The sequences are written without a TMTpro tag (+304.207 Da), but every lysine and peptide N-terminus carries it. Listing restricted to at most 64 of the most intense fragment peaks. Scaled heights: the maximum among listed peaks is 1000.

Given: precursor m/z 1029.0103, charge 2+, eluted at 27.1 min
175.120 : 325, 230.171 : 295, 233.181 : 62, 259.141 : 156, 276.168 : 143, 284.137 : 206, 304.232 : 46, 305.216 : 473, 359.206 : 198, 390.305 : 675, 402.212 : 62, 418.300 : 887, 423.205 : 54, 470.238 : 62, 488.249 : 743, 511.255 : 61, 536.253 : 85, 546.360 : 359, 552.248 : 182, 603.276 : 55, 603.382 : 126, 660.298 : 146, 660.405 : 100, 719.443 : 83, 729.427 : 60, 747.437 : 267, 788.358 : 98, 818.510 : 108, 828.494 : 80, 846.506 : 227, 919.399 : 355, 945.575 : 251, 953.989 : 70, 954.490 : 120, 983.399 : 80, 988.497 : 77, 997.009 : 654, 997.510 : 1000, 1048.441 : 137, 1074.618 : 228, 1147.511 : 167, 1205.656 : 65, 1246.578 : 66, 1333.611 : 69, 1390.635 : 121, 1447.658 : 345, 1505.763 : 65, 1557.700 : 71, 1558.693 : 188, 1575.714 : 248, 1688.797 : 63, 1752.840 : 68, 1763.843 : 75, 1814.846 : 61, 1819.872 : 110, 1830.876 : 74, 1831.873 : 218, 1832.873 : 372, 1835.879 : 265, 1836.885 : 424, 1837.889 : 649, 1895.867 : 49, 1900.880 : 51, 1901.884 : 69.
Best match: IQGGSVVEMQGDEM[Oxidation]TR
Certainty: 99%
Chemical formula: C77[13C]7H142N22[15N]2O31S2
Calculated mass: 2055.9890 Da
Mass error: +8.3 ppm
Matched intensity: 71%
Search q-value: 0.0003
Protein match: Isocitrate dehydrogenase [NADP] cytoplasmic (Idh1, O88844)
Residues: 5-20
Precursor neutral mass: 2056.006 Da
Residues whose order the peaks leave open: Q10-D12
Explained peaks:
| m/z | ion |
|---|---|
| 175.120 | y1 |
| 276.168 | y2 |
| 423.205 | y3 |
| 552.248 | y4 |
| 983.399 | y8 |
| 418.300 | b1 |
| 546.360 | b2 |
| 603.382 | b3 |
| 660.405 | b4 |
| 747.437 | b5 |
| 846.506 | b6 |
| 945.575 | b7 |
| 1074.618 | b8 |
| 1205.656 | b9 |
| 1505.763 | b12 |
| 259.141 | y2-NH3 |
| 359.206 | y3-CH4SO |
| 488.249 | y4-CH4SO |
| 603.276 | y5-CH4SO |
| 660.298 | y6-CH4SO |
| 788.358 | y7-CH4SO |
| 919.399 | y8-CH4SO |
| 1048.441 | y9-CH4SO |
| 1147.511 | y10-CH4SO |
| 1246.578 | y11-CH4SO |
| 1333.611 | y12-CH4SO |
| 1390.635 | y13-CH4SO |
| 1447.658 | y14-CH4SO |
| 1575.714 | y15-CH4SO |
| 729.427 | b5-H2O |
| 828.494 | b6-H2O |
| 1763.843 | b14-H2O |
| 390.305 | a1 |
| 719.443 | a5 |
| 818.510 | a6 |
| 997.009 | p-CH4SO 2+ |
| 305.216 | whole tag |
| 997.510 | p-CH4SO 2+ isotope |

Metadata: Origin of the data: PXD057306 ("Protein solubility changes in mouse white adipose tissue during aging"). The sample comes from Mus musculus. Recorded for this sample: run type: fraction series; material: white adipose tissue; fraction: basic pH reverse phase fraction 19. Peptides were generated by digestion with trypsin. Instrument: Q Exactive HF, HCD.